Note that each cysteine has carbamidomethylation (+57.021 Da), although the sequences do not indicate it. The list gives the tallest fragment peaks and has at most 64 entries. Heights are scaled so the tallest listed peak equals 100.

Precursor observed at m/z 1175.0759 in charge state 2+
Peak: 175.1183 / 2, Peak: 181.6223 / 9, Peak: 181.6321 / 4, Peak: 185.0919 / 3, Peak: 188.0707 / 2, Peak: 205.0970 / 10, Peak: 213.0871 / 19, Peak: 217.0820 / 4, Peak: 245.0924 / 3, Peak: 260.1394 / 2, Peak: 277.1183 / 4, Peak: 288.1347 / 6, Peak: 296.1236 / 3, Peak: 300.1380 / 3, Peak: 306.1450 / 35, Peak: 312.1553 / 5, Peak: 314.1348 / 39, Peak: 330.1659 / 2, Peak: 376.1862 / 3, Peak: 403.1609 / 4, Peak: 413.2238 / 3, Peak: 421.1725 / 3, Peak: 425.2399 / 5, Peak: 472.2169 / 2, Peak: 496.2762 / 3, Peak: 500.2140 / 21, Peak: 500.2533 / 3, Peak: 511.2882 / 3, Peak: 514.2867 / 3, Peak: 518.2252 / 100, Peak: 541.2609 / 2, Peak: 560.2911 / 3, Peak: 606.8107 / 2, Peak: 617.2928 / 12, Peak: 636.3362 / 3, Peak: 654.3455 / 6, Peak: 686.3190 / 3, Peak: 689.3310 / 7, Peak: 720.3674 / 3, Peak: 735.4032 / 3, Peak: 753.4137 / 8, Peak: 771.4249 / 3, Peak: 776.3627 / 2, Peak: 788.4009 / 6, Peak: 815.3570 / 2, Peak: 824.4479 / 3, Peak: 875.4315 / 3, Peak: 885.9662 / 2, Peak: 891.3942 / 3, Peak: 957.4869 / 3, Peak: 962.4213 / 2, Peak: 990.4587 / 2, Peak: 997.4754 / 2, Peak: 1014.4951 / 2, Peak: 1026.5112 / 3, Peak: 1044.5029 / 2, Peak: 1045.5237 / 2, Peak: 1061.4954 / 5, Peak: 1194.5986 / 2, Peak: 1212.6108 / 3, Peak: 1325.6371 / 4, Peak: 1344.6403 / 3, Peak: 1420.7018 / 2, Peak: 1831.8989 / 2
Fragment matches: 205.0970 -> y1; 306.1450 -> y2; 421.1725 -> y3; 518.2252 -> y4; 617.2928 -> y5; 330.1659 -> b3; 514.2867 -> b5; 771.4249 -> b8; 957.4869 -> b10; 1212.6108 -> b13; 1831.8989 -> b18; 288.1347 -> y2-H2O; 403.1609 -> y3-H2O; 500.2140 -> y4-H2O; 312.1553 -> b3-H2O; 425.2399 -> b4-H2O; 496.2762 -> b5-H2O; 654.3455 -> b7-H2O; 753.4137 -> b8-H2O; 824.4479 -> b9-H2O; 1026.5112 -> b11-H2O; 1194.5986 -> b13-H2O; 1325.6371 -> b14-H2O; 185.0919 -> int(SP); 213.0871 -> int(PD); 217.0820 -> int(DT); 277.1183 -> int(FE); 296.1236 -> int(PDT-H2O); 300.1380 -> int(PAM); 314.1348 -> int(PDT); 376.1862 -> int(FEV); 413.2238 -> int(PAML); 560.2911 -> int(PAMLF); 689.3310 -> int(PAMLFE)
Proposed sequence: ELSLAGTVADSPAMLFEVPDTW
How sure: confident
Could also be: nothing close
PTMs: none | Matched intensity: 80% | Cleavages seen: 10 of 21 | Protein: Poly(A)-specific ribonuclease PARN (Parn, A0A9J7GF52) | Location: 635-656 | Species: Cricetulus griseus | Neutral mass: 2348.137 Da

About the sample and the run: The sample was obtained from Cricetulus griseus. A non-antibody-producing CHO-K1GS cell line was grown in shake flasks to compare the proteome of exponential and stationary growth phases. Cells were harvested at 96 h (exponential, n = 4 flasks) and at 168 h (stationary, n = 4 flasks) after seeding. Experimental condition: strain: CHO-K1GS (non-antibody producing); material: cell pellet; medium: CD FortiCHO with 4 mM L-glutamine; treatment: cycloheximide before harvest; dose: 100 µg/ml for 5 min; time: 96 h (exponential phase). Proteins were cut into peptides with trypsin. These are HCD spectra acquired on Orbitrap Eclipse.